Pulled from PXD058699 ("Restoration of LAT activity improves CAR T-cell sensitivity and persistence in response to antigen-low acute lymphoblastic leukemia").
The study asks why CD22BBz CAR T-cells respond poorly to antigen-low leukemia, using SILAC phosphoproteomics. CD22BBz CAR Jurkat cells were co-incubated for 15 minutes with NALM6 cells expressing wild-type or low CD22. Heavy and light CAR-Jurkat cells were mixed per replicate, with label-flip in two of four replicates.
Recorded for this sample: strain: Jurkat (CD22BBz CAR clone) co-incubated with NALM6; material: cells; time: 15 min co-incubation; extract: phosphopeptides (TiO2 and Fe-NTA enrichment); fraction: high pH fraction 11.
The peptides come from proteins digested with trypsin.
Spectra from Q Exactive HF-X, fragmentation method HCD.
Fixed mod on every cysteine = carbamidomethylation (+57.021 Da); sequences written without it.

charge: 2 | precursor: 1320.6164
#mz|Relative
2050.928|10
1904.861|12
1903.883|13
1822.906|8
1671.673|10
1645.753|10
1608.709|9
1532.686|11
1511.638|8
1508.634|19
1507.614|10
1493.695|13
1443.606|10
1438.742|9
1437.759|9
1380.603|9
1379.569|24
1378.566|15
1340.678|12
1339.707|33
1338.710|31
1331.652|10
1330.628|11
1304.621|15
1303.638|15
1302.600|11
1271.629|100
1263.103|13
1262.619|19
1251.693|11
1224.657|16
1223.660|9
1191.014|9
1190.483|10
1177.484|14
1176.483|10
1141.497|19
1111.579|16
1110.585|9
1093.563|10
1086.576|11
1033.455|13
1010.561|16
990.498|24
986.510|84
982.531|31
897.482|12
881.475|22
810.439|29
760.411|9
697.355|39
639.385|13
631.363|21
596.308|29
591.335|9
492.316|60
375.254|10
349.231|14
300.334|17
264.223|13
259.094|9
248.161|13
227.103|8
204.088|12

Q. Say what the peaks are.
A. 1271.629 [p-98^2], 492.316 [y4], 1010.561 [y8], 1033.455 [b9-98], 639.385 [y5], 1903.883 [b16-98], 264.223 [y2], 897.482 [y7], 1532.686 [b13-98], 1251.693 [y10], 375.254 [b3], 1645.753 [b14-98], 2050.928 [b17-98], 591.335 [b5], 1822.906 [y15-98]

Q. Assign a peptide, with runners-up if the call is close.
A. K(+4.03)ELSEES(+79.97)EDEELQLEEFPMLK(+4.03)
Certainty: 85%
Lower-ranked matches: K(+4.03)ELS(+79.97)EESEDEELQLEEFPMLK(+4.03) [15%]

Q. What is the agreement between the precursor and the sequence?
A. Calc. m/z 1320.6099, error +4.9 ppm.

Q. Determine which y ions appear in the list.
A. y2, y4, y5, y7, y8 and y10.

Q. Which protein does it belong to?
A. DnaJ homolog subfamily C member 2 (DNAJC2, Q99543), residues 57 to 77.